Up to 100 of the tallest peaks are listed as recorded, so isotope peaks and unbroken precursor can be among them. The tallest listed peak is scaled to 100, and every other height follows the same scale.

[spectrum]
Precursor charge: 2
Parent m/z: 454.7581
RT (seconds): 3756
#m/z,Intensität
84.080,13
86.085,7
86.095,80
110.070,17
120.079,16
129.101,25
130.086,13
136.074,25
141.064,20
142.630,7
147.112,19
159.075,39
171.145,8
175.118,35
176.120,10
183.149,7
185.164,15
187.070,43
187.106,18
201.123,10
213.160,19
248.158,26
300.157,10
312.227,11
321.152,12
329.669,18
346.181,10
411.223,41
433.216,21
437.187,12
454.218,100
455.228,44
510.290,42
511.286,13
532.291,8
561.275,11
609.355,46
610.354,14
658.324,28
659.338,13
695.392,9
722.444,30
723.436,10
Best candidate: GEIVVYTK
Confidence: near certain, 99%
Could also be: none
PTMs: none | Chemical formula: C42H69N9O13 | Monoisotopic mass: 907.5015 Da | Error: +0.2 ppm | Share of listed intensity explained: 52% | Bonds covered: 6 of 7 | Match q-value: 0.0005 | Measured neutral mass: 907.502 Da | Stretches of unproven order: G1-E2
Annotation: y1 (147.11), y2 (248.16), y3 (411.22), y4 (510.29), y5 (609.36), y6 (722.44), b2 (187.07), b3 (300.16), y1-H2O (129.10), y1-NH3 (130.09), a2 (159.08), internal IV-CO (185.16), internal IV (213.16), internal IVV (312.23), immonium K-NH3 (84.08), immonium L/I (86.10), immonium Y (136.07), y5 iso1 (610.35)

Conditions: Experimental condition: organism: Saccharomyces cerevisiae. The proteins underwent trypsin digestion. The data were collected using HCD fragmentation.